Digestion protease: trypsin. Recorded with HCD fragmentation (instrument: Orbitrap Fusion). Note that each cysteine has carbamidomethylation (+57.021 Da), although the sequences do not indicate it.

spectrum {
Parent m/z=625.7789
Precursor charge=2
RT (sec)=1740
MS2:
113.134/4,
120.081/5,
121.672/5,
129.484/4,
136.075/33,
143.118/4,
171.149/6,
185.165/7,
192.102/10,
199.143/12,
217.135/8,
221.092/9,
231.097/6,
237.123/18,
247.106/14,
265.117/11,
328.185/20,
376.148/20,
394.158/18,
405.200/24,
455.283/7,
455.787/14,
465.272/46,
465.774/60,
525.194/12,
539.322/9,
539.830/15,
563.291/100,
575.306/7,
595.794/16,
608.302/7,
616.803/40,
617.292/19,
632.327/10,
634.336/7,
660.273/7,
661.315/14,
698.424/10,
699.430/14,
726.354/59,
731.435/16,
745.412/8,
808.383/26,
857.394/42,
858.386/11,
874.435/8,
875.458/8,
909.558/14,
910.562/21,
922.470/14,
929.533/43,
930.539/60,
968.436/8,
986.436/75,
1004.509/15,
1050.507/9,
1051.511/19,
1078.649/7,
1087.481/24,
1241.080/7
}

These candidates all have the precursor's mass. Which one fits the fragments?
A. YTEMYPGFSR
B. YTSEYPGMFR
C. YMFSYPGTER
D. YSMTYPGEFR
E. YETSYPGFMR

Answer: A
b and y ion matches: 8 for A, 3 for B, 2 for C, 1 for D and 3 for E.

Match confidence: almost certain
Marked peaks:
120.081: imm(F)
136.075: imm(Y)
237.123: a2
247.106: b2-H2O
265.117: b2
376.148: b3-H2O
394.158: b3
525.194: b4
563.291: y5
726.354: y6
857.394: y7
986.436: y8
1087.481: y9